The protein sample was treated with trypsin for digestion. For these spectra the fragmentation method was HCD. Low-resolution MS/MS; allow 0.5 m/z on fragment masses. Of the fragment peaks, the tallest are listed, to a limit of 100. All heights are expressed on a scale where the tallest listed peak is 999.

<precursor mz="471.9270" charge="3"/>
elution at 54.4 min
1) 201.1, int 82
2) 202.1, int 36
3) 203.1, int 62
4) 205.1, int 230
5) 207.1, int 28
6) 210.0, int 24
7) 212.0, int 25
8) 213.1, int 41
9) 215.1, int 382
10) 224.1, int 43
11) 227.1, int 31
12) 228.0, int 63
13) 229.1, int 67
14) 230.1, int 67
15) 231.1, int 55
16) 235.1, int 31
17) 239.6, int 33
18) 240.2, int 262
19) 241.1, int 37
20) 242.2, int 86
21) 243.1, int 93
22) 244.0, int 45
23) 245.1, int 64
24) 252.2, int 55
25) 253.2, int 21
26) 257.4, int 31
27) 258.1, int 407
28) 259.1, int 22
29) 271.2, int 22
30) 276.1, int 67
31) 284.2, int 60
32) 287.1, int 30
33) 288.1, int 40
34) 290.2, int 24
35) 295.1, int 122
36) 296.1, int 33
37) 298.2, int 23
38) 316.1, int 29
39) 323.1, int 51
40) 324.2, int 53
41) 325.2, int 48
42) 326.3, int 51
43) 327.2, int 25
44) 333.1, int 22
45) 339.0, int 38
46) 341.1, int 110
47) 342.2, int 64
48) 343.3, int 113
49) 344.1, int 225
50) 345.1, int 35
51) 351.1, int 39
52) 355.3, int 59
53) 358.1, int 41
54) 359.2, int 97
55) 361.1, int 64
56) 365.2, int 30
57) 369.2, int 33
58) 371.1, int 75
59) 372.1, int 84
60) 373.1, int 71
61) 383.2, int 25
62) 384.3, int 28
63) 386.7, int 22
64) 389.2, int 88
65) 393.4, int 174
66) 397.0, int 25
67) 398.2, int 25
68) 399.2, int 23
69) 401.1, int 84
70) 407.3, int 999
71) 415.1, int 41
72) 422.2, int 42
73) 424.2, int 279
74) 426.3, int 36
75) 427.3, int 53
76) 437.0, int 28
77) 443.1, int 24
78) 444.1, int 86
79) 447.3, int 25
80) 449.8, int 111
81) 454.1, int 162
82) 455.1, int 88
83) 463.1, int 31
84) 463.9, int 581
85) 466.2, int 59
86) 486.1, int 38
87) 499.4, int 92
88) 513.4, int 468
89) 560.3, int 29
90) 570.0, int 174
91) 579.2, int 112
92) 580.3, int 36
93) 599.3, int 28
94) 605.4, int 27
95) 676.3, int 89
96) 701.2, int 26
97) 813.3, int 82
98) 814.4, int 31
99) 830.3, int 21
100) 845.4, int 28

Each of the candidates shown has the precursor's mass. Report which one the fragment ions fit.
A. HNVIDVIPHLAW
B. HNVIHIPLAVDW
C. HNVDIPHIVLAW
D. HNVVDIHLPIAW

The answer is C, HNVDIPHIVLAW.

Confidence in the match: 0.99
Peak labels:
mz,ion
205.1,y1
258.1,y2-H2O
276.1,y2
351.1,b3
389.2,y3
407.3,b7 2+
463.9,b8 2+
513.4,b9 2+
570.0,b10 2+
579.2,b5
580.3,b5 iso1
676.3,b6
813.3,b7
814.4,b7 iso1